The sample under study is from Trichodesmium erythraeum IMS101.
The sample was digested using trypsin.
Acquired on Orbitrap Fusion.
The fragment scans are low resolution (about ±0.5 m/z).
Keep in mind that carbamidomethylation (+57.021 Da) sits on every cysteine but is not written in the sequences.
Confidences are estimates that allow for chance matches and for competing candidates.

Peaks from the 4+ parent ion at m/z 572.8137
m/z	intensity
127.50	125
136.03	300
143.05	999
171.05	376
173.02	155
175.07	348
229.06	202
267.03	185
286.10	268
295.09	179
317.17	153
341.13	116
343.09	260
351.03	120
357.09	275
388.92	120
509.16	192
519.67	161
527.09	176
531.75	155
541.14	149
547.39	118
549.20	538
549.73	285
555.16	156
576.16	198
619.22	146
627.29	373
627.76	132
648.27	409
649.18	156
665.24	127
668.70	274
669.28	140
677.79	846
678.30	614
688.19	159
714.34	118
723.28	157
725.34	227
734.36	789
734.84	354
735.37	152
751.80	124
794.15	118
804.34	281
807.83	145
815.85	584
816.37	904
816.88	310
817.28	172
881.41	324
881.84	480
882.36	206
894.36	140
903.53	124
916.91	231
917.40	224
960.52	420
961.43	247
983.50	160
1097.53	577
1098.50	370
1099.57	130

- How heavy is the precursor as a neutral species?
  Applying (m/z − 1.00728) × 4 yields 2287.226 Da.

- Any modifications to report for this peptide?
  No modification to report.

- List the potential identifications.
  GLGDLAMYLTGVHGVRPPHLGK, secure

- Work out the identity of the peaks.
  317.17 y_3, 648.27 y_6, 804.34 y_7, 903.53 y_8, 960.52 y_9, 1097.53 y_10, 549.20 y_10²⁺, 627.29 y_12²⁺, 677.79 y_13²⁺, 734.36 y_14²⁺, 816.37 y_15²⁺, 881.84 y_16²⁺, 916.91 y_17²⁺, 171.05 b_2, 343.09 b_4, 527.09 b_6, 665.24 b_13²⁺, 509.16 b_6-H2O, 143.05 a_2, 136.03 imm Y, 649.18 y_6 isotope, 961.43 y_9 isotope, 1098.50 y_10 isotope